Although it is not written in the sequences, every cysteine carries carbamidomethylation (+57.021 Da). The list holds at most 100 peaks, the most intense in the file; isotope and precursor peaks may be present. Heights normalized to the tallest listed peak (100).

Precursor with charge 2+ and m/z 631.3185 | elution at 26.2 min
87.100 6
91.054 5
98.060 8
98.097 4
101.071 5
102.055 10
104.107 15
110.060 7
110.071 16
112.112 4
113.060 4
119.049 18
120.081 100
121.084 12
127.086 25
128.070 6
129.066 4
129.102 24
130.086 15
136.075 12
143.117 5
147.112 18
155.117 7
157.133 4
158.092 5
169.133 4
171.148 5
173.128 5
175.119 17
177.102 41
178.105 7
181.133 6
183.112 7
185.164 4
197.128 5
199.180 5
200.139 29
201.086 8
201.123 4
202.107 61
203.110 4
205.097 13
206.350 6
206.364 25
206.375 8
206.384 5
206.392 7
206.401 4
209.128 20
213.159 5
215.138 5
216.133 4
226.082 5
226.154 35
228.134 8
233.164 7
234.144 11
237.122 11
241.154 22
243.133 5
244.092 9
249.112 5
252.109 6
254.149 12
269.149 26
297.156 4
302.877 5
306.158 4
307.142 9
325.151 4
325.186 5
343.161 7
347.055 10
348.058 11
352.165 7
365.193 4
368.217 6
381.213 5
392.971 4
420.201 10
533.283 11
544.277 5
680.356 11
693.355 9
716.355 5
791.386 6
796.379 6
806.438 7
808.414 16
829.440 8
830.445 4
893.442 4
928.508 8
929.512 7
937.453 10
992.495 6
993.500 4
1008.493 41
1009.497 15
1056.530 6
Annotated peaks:
- imm. Q, 101.071
- imm. E, 102.055
- imm. F, 120.081
- imm. F iso1, 121.084
- a1, 127.086
- y1-NH3, 158.092
- y1, 175.119
- a2, 226.154
- b2-NH3, 237.122
- b2, 254.149
- y2, 306.158
- b3, 325.186
- y3, 420.201
- y4, 533.283
- y5, 680.356
- y6-NH3, 791.386
- y6, 808.414
- y7, 937.453
- y8, 1008.493
- y8 iso1, 1009.497
Proposed sequence: [+26.0157]-QVAEQFLNMR [0.65] / something else [0.35]
Neutral mass: 1260.622 Da

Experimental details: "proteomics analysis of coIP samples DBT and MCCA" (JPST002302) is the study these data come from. The sample was obtained from Mus musculus. Recorded for this sample: genotype: wild type; treatment: IgG control pull-down. The protein sample was treated with trypsin for digestion. Measured on Q Exactive (HCD).